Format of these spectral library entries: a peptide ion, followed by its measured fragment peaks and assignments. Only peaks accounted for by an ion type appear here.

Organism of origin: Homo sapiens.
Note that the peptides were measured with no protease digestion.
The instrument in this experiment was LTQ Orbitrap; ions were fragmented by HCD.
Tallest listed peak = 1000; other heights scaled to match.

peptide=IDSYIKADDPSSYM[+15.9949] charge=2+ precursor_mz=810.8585
136.075, 537 [immonium Y]
166.053, 1000 [y1+]
201.122, 89 [a2+]
223.107, 141 [int(SY-CO)]
229.117, 217 [b2+]
251.101, 95 [int(SY)]
265.117, 128 [y2-CH4SO+]
298.137, 84 [b3-H2O+]
316.148, 121 [b3+]
329.115, 652 [y2+]
348.117, 53 [int(DSY-H2O)]
366.128, 90 [int(DSY)]
416.147, 96 [y3+]
430.191, 104 [int(KADD)]
451.216, 122 [a4+]
461.201, 135 [b4-H2O+]
479.212, 211 [b4+]
564.299, 73 [a5+]
592.297, 68 [b5+]
600.231, 281 [y5+]
791.427, 89 [b7+]
906.456, 102 [b8+]
965.418, 56 [y9-CH4SO+]
1021.478, 330 [b9+]
1029.414, 122 [y9+]
1142.506, 85 [y10+]
1274.580, 115 [b12-H2O+]
1292.593, 104 [b12+]
1455.649, 50 [b13+]
Probability: 99%

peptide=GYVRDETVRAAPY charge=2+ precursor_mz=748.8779
136.075, 239 [immonium Y]
193.096, 231 [a2+]
221.091, 150 [b2+]
279.132, 1000 [y2+]
476.259, 105 [b4+]
530.262, 136 [b9-NH3++]
538.776, 400 [b9++]
565.779, 142 [b10-NH3++]
574.295, 89 [b10++]
577.308, 105 [y5+]
591.287, 234 [b5+]
609.812, 305 [b11++]
720.328, 166 [b6+]
740.364, 166 [prec-NH3++]
777.425, 221 [y7+]
906.467, 335 [y8+]
1021.493, 330 [y9+]
1059.510, 89 [b9-NH3+]
1130.553, 162 [b10-NH3+]
1160.560, 217 [y10-NH3+]
1201.592, 642 [b11-NH3+]
1259.636, 88 [y11-NH3+]
Probability: 99%

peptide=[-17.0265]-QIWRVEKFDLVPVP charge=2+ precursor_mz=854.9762
116.070, 205 [y1+]
120.080, 122 [immonium F]
197.128, 1000 [a2+]
312.190, 260 [y3+]
567.302, 76 [b4+]
593.303, 260 [b9++]
666.370, 103 [b5+]
690.375, 72 [b11-H2O++]
733.910, 390 [y12-H2O++]
747.903, 207 [b12++]
795.411, 380 [b6+]
797.441, 83 [b13++]
923.507, 121 [b7+]
1185.602, 426 [b9+]
1298.687, 261 [b10+]
1369.754, 716 [a11+]
1397.750, 990 [b11+]
Probability: 99%

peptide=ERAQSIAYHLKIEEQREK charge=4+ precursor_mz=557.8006
110.071, 380 [immonium H]
129.102, 514 [y1-H2O+]
136.075, 429 [immonium Y]
216.097, 166 [int(QS)]
437.244, 310 [y10+++]
485.246, 196 [b4+]
515.278, 178 [y12+++]
553.298, 337 [prec-H2O++++]
553.544, 589 [prec-NH3++++]
553.796, 398 [prec-NH3++++ isotope]
554.261, 235 [b5-H2O+]
572.276, 856 [b5+]
586.832, 308 [y9++]
655.363, 654 [y10++]
685.360, 336 [b6+]
689.359, 187 [y5+]
736.894, 449 [y11++]
756.397, 446 [b7+]
772.412, 1000 [y12++]
919.461, 257 [b8+]
931.482, 199 [y7+]
1059.577, 164 [y8+]
Probability: 99%